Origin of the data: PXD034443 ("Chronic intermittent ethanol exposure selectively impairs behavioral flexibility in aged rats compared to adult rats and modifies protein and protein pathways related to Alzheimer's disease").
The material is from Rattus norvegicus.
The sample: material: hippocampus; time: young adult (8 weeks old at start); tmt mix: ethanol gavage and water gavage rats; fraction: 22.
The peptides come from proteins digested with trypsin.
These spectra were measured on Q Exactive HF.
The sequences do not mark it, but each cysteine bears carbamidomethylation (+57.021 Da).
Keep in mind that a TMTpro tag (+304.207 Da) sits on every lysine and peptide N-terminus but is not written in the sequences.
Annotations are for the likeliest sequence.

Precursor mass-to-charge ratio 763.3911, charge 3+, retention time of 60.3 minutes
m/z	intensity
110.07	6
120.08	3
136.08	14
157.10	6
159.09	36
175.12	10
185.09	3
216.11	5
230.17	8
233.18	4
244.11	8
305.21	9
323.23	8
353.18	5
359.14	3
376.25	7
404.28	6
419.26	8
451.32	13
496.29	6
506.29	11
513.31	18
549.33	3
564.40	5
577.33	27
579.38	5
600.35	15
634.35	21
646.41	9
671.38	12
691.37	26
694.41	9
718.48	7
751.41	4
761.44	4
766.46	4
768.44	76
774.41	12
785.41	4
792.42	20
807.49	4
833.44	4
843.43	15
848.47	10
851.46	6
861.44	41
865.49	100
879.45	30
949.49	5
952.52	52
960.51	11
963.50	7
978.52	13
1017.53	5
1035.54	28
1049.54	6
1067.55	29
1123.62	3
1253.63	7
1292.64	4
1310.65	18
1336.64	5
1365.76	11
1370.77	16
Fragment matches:
- 157.10: int(VG)
- 159.09: immonium W
- 175.12: y1
- 185.09: int(SP)
- 216.11: int(GW-CO)
- 244.11: int(GW)
- 305.21: tag ion
- 353.18: int(SPPA)
- 359.14: int(GWD)
- 419.26: b1
- 496.29: y4-NH3
- 506.29: b2
- 513.31: y4
- 549.33: a3
- 577.33: b3
- 600.35: y5
- 634.35: b4
- 671.38: y6
- 691.37: b5
- 751.41: y7-NH3
- 768.44: y7
- 774.41: b6-H2O
- 792.42: b6
- 848.47: y8-NH3
- 851.46: a7
- 861.44: b7-H2O
- 865.49: y8
- 879.45: b7
- 952.52: y9
- 960.51: b8-H2O
- 978.52: b8
- 1017.53: b9-H2O
- 1035.54: b9
- 1049.54: y10-H2O
- 1067.55: y10
- 1253.63: y11
- 1292.64: y12-H2O
- 1310.65: y12
- 1336.64: b11
Likeliest peptide: NSAGGTSVGWDSPPASPLQR
Confidence in the match: firm, 99%
Next best: none in contention
Chemical formula: C92[13C]7H155N27[15N]2O33
Precursor mass error: -0.1 ppm
Intensity explained: 80%
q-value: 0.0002
Protein match: Alpha-1-syntrophin (Snta1, A0A8J8Y1B9)
Neutral mass: 2287.151 Da